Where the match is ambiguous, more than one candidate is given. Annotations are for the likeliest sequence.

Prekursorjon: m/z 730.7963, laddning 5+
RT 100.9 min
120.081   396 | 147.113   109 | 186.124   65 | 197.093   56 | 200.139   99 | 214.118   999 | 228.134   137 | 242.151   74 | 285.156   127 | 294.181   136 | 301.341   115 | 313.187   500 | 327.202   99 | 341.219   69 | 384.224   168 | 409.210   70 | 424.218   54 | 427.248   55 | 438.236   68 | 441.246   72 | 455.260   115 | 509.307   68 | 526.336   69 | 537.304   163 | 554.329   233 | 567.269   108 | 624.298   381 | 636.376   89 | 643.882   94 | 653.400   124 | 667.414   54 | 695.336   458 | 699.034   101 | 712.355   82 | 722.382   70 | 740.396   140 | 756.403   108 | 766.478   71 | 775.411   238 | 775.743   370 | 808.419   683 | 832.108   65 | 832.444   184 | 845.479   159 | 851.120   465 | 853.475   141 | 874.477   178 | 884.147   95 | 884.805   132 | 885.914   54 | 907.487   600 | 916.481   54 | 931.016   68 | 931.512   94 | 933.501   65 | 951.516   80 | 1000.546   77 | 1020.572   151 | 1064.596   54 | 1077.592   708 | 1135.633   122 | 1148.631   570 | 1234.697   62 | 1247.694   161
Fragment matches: 120.081: immonium F; 147.113: y1; 228.134: internal GGI; 242.151: b2; 285.156: internal GGIG; 313.187: b3; 327.202: internal VGGI; 384.224: b4; 424.218: b5-NH3; 441.246: b5; 643.882: y12++; 722.382: b8-H2O; 740.396: b8; 756.403: y21+++; 775.411: y22+++; 775.743: y22+++ isotope; 832.108: y24+++; 832.444: y24+++ isotope; 851.120: y25+++; 853.475: b9; 874.477: y16++; 884.147: y26+++; 931.016: y17++; 931.512: y17++ isotope; 1000.546: b10
Leading candidate: IQAAGGIELFVGGIGPDGHIAFNEPGSSLVSRTRVK
How sure: 90%
Mods: none; Formula: C162H261N47O49; Mass error: +2.0 ppm; Cleavages seen: 15 of 35; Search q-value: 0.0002; Order not shown by the fragments: I1-Q2, G6-E8, G13-I14, P16-H19, A21-E24, P25-V35
Probable co-eluting peptide: VNVAGLVLAGSADFK (2+), giving 214.118: b2; 294.181: y2; 409.210: y3; 554.329: b6; 624.298: y6; 653.400: b7; 695.336: y7; 766.478: b8; 808.419: y8; 907.487: y9; 1020.572: y10; 1077.592: y11; 1148.631: y12; 1247.694: y13

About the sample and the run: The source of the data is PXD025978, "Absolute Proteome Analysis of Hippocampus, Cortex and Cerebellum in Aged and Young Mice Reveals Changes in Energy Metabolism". Derived from Mus musculus. Sample conditions: strain: C57BL/10J; extract: SDS lysate, MED FASP LysC and trypsin digest. The peptides result from digestion with trypsin. Acquisition: HCD on Q Exactive HF.